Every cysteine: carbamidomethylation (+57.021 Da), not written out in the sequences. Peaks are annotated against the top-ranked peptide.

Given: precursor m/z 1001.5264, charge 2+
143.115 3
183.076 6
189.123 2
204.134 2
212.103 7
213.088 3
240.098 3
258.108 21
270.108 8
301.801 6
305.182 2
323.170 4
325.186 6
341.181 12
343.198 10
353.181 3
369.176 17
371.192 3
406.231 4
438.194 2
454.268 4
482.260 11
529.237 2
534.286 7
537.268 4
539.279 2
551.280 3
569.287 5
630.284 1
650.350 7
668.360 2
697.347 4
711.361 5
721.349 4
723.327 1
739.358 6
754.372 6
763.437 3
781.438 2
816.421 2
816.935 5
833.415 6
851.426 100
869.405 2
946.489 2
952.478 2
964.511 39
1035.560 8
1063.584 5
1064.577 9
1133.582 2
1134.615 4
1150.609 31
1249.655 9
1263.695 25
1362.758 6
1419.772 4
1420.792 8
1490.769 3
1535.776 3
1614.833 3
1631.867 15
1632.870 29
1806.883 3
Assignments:
ion	m/z
b2-H2O	183.076
y2	204.134
PD internal	213.088
b3-H2O	240.098
b3	258.108
PDG internal	270.108
y3	305.182
a4	343.198
b4-H2O	353.181
PDGV internal	369.176
b4	371.192
y4	406.231
PDGVL internal	482.260
y6	534.286
y7	697.347
b8-H2O	721.349
b8	739.358
y8	754.372
y9-H2O	833.415
y9	851.426
y10-H2O	946.489
y10	964.511
y11	1063.584
y12-NH3	1133.582
y12	1150.609
y13	1263.695
y14	1362.758
y15	1419.772
y17-NH3	1614.833
y17	1631.867
y17 M+1	1632.870
Top hit: EAGLPDGVLSVLPGYGATTGK
Probability correct: 0.99
Alternative assignments: -
Mods: none
Molecular formula: C89H144N22O30
Matched intensity: 73%
Backbone bonds with an ion: 15 of 20
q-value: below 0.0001
Observed mass: 2001.038 Da

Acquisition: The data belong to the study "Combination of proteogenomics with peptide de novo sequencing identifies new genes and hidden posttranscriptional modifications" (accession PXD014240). Sample from Sordaria macrospora. Experimental condition: strain: R19027 (wild type); genotype: wild type; genome: PRJNA391581; material: mycelium; time: 7 days; medium: BMM liquid medium; method: trypsin digestion, pH 8. Cleavage enzyme: trypsin.